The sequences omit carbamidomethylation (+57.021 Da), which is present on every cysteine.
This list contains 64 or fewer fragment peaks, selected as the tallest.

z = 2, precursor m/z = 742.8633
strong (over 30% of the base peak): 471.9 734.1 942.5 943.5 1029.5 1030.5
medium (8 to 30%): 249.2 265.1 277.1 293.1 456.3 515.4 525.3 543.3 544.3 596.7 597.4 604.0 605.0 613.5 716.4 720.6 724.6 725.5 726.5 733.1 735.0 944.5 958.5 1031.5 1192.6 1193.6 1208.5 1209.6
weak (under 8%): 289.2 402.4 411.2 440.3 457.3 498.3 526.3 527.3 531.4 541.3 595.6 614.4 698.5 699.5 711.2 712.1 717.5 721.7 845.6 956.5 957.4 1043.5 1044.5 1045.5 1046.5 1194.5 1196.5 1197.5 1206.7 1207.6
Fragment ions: none made
Best hit: no confident match

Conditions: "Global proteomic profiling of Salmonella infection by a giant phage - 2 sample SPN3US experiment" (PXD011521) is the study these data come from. Cells pelleted and boiled in SDS buffer; SDS-PAGE with six gel slices per lane; TCEP reduction, iodoacetamide alkylation, trypsin digestion; label-free HPLC-ESI-MS/MS on an LTQ Orbitrap Velos Pro. The protein sample was treated with trypsin for digestion. MS used: LTQ Orbitrap Velos. Low-resolution MS/MS; allow 0.5 m/z on fragment masses.